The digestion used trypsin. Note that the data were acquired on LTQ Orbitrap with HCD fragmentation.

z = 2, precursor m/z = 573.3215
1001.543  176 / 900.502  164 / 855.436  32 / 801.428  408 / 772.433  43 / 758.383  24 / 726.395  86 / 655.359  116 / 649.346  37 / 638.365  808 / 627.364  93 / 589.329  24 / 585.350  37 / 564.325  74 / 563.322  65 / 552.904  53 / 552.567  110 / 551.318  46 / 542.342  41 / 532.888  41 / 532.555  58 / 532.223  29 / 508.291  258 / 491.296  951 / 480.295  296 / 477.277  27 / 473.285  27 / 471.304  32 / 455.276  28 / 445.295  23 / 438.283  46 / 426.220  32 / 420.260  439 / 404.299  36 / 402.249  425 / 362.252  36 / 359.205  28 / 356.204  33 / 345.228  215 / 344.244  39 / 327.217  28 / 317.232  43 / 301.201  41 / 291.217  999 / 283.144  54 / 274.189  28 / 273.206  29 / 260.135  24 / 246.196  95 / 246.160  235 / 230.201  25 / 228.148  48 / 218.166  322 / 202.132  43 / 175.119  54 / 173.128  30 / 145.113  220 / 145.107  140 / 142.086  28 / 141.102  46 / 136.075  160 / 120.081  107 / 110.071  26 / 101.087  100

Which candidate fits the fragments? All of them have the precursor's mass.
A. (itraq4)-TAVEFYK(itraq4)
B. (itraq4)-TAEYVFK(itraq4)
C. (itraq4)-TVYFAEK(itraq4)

C. The number of matched b and y ions is 4 for A, 5 for B and 12 for C.

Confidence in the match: very strong, 99%
Fragment matches: {"y1": 291.22, "y3": 491.30, "y4": 638.37, "y2": 420.26, "y2-H2O": 402.25, "y5": 801.43, "a1": 218.17, "a3": 480.30, "b3": 508.29, "b1": 246.16, "b2": 345.23, "y6": 900.50, "imm(Y)": 136.08, "b4": 655.36, "imm(F)": 120.08, "a4": 627.36, "b5": 726.40, "prec-H2O²⁺": 564.33, "a2": 317.23, "b6": 855.44, "y1-H2O": 273.21, "b2-H2O": 327.22, "y1-NH3": 274.19, "y3-H2O": 473.29}